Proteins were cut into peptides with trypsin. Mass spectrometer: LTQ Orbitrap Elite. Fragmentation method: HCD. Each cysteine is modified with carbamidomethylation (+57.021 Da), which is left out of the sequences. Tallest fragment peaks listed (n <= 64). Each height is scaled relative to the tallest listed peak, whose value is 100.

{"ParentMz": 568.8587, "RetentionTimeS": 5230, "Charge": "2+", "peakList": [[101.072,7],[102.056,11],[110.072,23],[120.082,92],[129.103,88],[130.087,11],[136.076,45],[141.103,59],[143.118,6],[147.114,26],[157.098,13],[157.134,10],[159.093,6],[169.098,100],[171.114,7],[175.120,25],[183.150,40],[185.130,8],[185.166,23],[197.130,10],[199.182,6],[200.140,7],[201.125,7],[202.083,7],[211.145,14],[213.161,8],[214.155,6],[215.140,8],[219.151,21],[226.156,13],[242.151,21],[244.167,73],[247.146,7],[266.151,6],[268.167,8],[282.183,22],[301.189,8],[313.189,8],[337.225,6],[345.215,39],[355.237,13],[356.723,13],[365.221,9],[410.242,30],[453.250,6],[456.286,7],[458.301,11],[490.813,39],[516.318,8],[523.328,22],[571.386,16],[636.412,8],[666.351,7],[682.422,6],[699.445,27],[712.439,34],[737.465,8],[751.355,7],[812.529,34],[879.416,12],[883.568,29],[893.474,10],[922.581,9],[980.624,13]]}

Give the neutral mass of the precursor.
The expression (m/z − 1.00728) × 2 evaluates to 1135.703 Da.

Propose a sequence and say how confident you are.
  GVPAIQIITPK (0.99)

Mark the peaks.
101.072 = Q immonium, 129.103 = a2, 130.087 = y1-NH3, 147.114 = y1, 157.098 = b2, 226.156 = a3, 244.167 = y2, 268.167 = int(VPA), 282.183 = int(PAI), 313.189 = int(AIQ), 345.215 = y3, 355.237 = int(IQI), 410.242 = int(PAIQ), 456.286 = int(QIIT), 458.301 = y4, 490.813 = y9(2+), 523.328 = int(PAIQI), 571.386 = y5, 636.412 = int(PAIQII), 682.422 = y6-NH3, 699.445 = y6, 812.529 = y7, 883.568 = y8, 980.624 = y9

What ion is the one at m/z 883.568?
The peak at m/z 883.568 is y8: the last 8 residues (AIQIITPK), charge 1+.

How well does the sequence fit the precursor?
m/z (calc) = 568.8555; error = +5.6 ppm.

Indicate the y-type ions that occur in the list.
y1, y2, y3, y4, y5, y6, y7, y8 and y9.